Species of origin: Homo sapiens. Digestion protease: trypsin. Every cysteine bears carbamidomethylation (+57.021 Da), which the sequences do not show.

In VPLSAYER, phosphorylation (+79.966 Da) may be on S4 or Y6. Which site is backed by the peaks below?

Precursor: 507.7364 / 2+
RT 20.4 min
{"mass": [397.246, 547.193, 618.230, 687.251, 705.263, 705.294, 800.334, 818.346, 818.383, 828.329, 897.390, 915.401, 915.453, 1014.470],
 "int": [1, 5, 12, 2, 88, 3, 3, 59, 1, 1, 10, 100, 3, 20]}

Site: Y6. Peptide: VPLSAY[+79.9663]ER. The assignment to Y6 agrees with b4 at 397.246, y3 at 547.193 and y4 at 618.230, while the assignment to S4 does not.

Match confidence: secure, 99%
Identified fragments:
- 915.401: y7
- 705.263: y5
- 818.346: y6
- 1014.470: precursor
- 618.230: y4
- 897.390: y7-H2O
- 547.193: y3
- 800.334: y6-H2O
- 687.251: y5-H2O
- 397.246: b4